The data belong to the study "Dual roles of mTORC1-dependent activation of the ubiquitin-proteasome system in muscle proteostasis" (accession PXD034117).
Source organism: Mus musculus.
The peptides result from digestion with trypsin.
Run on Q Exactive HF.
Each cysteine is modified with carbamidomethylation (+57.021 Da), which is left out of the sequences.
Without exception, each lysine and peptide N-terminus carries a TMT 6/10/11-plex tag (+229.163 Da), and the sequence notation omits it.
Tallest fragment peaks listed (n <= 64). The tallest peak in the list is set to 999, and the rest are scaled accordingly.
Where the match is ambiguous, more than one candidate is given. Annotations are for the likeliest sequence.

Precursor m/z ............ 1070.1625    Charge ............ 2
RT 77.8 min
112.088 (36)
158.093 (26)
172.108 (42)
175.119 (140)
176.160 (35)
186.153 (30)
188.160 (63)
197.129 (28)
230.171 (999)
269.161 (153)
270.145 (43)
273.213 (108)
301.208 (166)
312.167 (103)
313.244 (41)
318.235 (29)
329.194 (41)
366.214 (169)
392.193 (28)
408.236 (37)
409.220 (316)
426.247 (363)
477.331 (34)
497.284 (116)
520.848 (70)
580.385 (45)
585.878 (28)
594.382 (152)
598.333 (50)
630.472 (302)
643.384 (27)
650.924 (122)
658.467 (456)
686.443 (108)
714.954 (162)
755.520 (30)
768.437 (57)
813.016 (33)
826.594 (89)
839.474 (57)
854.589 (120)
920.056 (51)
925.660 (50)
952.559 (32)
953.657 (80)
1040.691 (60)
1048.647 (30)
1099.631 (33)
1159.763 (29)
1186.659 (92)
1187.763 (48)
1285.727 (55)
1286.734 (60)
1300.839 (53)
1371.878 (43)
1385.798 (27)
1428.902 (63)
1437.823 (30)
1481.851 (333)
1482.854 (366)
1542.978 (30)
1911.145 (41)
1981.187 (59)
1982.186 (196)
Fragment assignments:
ion	m/z
immonium R-NH3	112.088
y1-NH3	158.093
y1	175.119
PV internal	197.129
intact tag	230.171
TAP internal	270.145
a1	273.213
b1	301.208
y3-NH3	312.167
y3	329.194
y4-H2O	408.236
y4-NH3	409.220
y4	426.247
y5	497.284
y6	598.333
a2	630.472
PVVSFI internal	643.384
b8^2+	650.924
b2	658.467
b9^2+	686.443
b10^2+	714.954
b3	755.520
y8	768.437
b12-H2O^2+	813.016
a4	826.594
y9	839.474
b4	854.589
y16^2+	920.056
a5	925.660
y10	952.559
b5	953.657
b6	1040.691
y11	1099.631
a7	1159.763
y12	1186.659
b7	1187.763
y13	1285.727
y13 isotope	1286.734
b8	1300.839
b9	1371.878
b10	1428.902
y15	1481.851
y15 isotope	1482.854
Proposed peptide: AKPVVSFIAGITAPPGR
Probability: 99%
Other possibilities: none found
Modifications: only the fixed ones; Monoisotopic mass: 2138.2981 Da; Share of listed intensity explained: 81%; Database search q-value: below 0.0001; Protein match: Succinate--CoA ligase [ADP/GDP-forming] subunit alpha, mitochondrial (Suclg1, Q9WUM5); Residues: 279-295; Taxon: Mus musculus; Precursor neutral mass: 2138.310 Da